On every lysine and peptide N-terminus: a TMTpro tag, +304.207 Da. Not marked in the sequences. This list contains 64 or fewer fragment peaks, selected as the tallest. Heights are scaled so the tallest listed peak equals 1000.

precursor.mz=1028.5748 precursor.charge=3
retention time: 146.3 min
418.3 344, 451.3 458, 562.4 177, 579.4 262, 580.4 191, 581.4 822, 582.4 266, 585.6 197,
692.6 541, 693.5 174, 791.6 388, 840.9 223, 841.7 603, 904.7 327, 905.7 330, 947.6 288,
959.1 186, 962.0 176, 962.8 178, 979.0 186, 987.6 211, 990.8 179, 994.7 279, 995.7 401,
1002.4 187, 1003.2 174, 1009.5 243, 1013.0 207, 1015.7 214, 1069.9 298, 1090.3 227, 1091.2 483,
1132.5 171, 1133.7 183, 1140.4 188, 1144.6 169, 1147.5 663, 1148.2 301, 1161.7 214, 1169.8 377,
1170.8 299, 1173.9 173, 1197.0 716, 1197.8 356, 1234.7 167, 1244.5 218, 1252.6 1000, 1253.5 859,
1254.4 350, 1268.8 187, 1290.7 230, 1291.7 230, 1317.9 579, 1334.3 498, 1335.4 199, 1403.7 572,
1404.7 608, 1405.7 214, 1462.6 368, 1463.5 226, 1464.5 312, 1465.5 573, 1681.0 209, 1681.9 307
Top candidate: LYPPGDVDEIPEWVHQLVIQK
Certainty: 99%
Mods: only the fixed ones
Mass error: +1.2 ppm
Bonds covered: 13 of 20
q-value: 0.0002
From protein: RNA demethylase ALKBH5 (ALKBH5, Q6P6C2)
Observed mass: 3082.703 Da
Peak identities: b1 at 418.3, y1 at 451.3, y2-NH3 at 562.4, y2 at 579.4, b2 at 581.4, b2 13C at 582.4, y7 2+ at 585.6, y3 at 692.6, y3 13C at 693.5, y4 at 791.6, y11 2+ at 840.9, y5 at 904.7, b6 at 947.6, y13 2+ at 962.0, y6-NH3 at 1015.7, a8 at 1133.7, b17 2+ at 1147.5, b8 at 1161.7, y7 at 1169.8, y7 13C at 1170.8, b18 2+ at 1197.0, y19 2+ at 1252.6, y8 at 1268.8, b9 at 1290.7, b9 13C at 1291.7, b10 at 1403.7, b10 13C at 1404.7, y11 at 1681.0

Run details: Sample organism: Homo sapiens. HEK293T cells were subjected to Torin1 treatment or withdrawal of single amino acids, and newly synthesized proteins were labelled with azidohomoalanine, enriched on streptavidin and quantified by TMTpro 16plex. Sample details: strain: HEK293T; material: cultured cells; extract: AHA-labelled newly synthesized proteins, streptavidin enrichment. The proteins were cleaved with trypsin. The instrument in this experiment was Orbitrap Fusion Lumos; ions were fragmented by CID. Fragment m/z values are accurate only to about 0.5.